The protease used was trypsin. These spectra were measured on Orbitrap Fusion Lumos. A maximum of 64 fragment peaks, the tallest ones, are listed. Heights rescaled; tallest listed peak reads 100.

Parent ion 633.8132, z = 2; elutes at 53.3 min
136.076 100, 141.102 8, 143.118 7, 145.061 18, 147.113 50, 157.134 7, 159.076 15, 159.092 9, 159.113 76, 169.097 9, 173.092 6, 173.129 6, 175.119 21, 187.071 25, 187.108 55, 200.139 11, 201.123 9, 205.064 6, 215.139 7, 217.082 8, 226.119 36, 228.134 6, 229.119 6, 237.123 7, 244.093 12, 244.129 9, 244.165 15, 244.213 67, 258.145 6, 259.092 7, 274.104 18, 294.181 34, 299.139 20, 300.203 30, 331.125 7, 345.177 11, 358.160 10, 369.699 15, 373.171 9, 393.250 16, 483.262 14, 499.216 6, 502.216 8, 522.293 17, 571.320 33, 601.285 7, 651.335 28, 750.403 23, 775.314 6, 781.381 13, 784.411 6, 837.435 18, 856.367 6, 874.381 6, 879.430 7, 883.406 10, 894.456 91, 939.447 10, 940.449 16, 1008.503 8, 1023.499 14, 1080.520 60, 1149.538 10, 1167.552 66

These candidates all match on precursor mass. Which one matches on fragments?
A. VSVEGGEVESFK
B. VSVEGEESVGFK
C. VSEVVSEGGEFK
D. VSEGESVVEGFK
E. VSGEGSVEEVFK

(E)

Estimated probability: 0.99
Matched peaks: 145.061 -> SG internal, 147.113 -> y_1, 159.076 -> GE-CO internal, 159.113 -> a_2, 169.097 -> b_2-H2O, 187.071 -> GE internal, 187.108 -> b_2, 201.123 -> VE-CO internal, 226.119 -> b_3-H2O, 229.119 -> VE internal, 244.093 -> GEG internal, 244.129 -> b_3, 259.092 -> EE internal, 274.104 -> SGE internal, 294.181 -> y_2, 331.125 -> SGEG internal, 345.177 -> a_4, 358.160 -> VEE internal, 373.171 -> b_4, 393.250 -> y_3, 499.216 -> b_6-H2O, 522.293 -> y_4, 651.335 -> y_5, 750.403 -> y_6, 837.435 -> y_7, 856.367 -> b_9-H2O, 874.381 -> b_9, 894.456 -> y_8, 1023.499 -> y_9, 1080.520 -> y_10, 1149.538 -> y_11-H2O, 1167.552 -> y_11